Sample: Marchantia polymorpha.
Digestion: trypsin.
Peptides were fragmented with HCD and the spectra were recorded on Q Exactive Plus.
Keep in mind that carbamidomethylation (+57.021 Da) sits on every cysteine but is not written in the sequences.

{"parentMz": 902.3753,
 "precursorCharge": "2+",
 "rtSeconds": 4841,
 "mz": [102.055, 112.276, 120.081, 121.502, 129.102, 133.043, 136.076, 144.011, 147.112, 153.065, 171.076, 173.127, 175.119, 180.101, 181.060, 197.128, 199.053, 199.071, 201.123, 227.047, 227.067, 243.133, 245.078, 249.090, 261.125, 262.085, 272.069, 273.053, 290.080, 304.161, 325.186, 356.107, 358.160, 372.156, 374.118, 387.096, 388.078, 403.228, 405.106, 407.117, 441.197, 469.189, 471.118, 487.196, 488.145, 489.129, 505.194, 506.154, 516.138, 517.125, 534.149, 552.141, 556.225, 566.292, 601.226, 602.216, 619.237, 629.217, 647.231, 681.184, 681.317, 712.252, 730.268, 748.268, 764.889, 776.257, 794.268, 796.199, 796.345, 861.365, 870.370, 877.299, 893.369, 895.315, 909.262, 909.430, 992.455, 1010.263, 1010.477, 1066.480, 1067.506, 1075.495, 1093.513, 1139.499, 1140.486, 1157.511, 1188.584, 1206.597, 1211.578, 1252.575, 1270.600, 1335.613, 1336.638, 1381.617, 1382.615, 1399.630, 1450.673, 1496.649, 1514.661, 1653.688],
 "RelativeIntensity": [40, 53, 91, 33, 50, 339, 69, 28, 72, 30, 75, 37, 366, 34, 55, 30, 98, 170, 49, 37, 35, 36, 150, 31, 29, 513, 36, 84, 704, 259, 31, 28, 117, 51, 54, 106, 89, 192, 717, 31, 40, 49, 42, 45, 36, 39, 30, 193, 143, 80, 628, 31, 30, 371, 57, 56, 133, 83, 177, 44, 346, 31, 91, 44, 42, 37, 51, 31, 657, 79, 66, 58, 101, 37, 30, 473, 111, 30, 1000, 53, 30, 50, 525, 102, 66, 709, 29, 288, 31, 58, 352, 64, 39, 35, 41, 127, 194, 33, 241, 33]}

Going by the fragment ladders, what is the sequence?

Charge 2+ and m/z 902.3753 put the neutral mass of the precursor at 1802.736 Da.

y series, read from the C-terminus, beginning at water plus a proton (19.018):
y1 175.119: +156.101 = R
y2 304.161: +129.042 = E
y3 403.228: +99.067 = V
y4 566.292: +163.064 = Y
y5 681.317: +115.025 = D
y6 796.345: +115.028 = D
y7 909.430: +113.085 = L/I
y8 1010.477: +101.047 = T
y9 1157.511: +147.034 = M(+15.99)
y10 1270.600: +113.089 = L/I
y11 1399.630: +129.030 = E
y12 1514.661: +115.031 = D
Remainder from the last y ion to MH+: 289.08 = a gap that could be C(+57.02) + E

Beginning at a proton (1.007), read the b ions from the N-terminus:
b2 290.080: +289.073 = a gap that could be C(+57.02) + E
b3 405.106: +115.026 = D
b4 534.149: +129.043 = E
b5 647.231: +113.082 = L/I
b6 794.268: +147.037 = M(+15.99)
b7 895.315: +101.047 = T

These steps get as far as [gap 289.073]DELM[+15.9949]TLDDYVER, leaving the gaps open. L = Leu or Ile.

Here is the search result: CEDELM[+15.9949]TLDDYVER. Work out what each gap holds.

Gap 289.073 -> C[+57.0215]E (289.073)
Calculated mass 1802.734 Da; observed 1802.736 Da.

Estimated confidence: secure
Peak identities: 175.12 [y(1)]; 304.16 [y(2)]; 403.23 [y(3)]; 566.29 [y(4)]; 681.32 [y(5)]; 796.35 [y(6)]; 909.43 [y(7)]; 1010.48 [y(8)]; 1157.51 [y(9)]; 1270.60 [y(10)]; 1399.63 [y(11)]; 1514.66 [y(12)]; 290.08 [b(2)]; 405.11 [b(3)]; 534.15 [b(4)]; 647.23 [b(5)]; 794.27 [b(6)]; 895.32 [b(7)]; 1093.51 [y(9)-64]; 1139.50 [y(9)-18]; 1140.49 [y(9)-17]; 1206.60 [y(10)-64]; 1252.58 [y(10)-18]; 1381.62 [y(11)-18]; 1382.62 [y(11)-17]; 1450.67 [y(12)-64]; 1496.65 [y(12)-18]; 272.07 [b(2)-18]; 387.10 [b(3)-18]; 516.14 [b(4)-18]; 629.22 [b(5)-18]; 730.27 [b(6)-64]; 776.26 [b(6)-18]; 877.30 [b(7)-18]; 133.04 [a(1)]; 262.09 [a(2)]; 506.15 [a(4)]; 619.24 [a(5)]; 870.37 [precursor-64^2]; 893.37 [precursor-18^2]; 227.07 [internal ED-18]; 243.13 [internal EL]; 245.08 [internal ED]; 249.09 [internal M[+15.9949]T]; 261.13 [internal LM[+15.9949]]; 356.11 [internal EDE-18]; 358.16 [internal DEL]; 374.12 [internal EDE]; 505.19 [internal DELM[+15.9949]]; 102.06 [imm. E]; 136.08 [imm. Y]